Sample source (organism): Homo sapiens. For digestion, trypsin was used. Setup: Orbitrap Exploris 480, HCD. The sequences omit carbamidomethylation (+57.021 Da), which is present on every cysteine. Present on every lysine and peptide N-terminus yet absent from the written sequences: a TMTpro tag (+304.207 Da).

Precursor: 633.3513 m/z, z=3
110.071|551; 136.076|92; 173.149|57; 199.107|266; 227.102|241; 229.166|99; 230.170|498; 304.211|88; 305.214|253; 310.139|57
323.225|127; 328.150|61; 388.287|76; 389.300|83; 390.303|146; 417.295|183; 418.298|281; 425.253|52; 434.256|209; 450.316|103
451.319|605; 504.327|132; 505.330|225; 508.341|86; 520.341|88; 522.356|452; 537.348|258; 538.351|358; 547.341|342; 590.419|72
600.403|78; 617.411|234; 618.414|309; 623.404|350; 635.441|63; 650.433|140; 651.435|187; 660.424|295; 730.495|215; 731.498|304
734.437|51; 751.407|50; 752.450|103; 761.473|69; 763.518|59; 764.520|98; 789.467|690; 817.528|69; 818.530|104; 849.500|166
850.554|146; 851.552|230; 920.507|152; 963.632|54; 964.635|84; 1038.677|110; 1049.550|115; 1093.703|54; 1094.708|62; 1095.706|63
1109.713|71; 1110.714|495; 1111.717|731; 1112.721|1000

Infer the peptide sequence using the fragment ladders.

The precursor appears at m/z 633.3513 with charge 3+; its neutral mass is 1897.032 Da.

y series, C-terminal residue first, counted from water plus a proton (19.018):
y1 451.319: +432.301 = K(+304.21)
y2 522.356: +71.037 = A
y3 623.404: +101.048 = T
y4 752.450: +129.046 = E
y5 849.500: +97.050 = P
MH+ minus the last y ion: 1048.54 = residues left unassigned

Here is the b series, read from the N-terminus and starting from a proton (1.007):
b1 434.256: +433.249 = E with the terminal +304.21
b2 547.341: +113.085 = L/I
b3 660.424: +113.083 = L/I
b4 789.467: +129.043 = E
b5 920.507: +131.040 = M
b6 1049.550: +129.043 = E

Calculated mass 1897.036 Da; matched peptide ELLEMEPETAK. Telling L from I takes more than these masses.

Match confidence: 99%
Assignments:
mz,ion
305.214,cleaved tag
310.139,PET-H2O internal
328.150,PET internal
425.253,y5(2+)
434.256,b1
451.319,y1
505.330,y2-NH3
522.356,y2
547.341,b2
623.404,y3
660.424,b3
734.437,y4-H2O
752.450,y4
761.473,a4
789.467,b4
849.500,y5
920.507,b5
1049.550,b6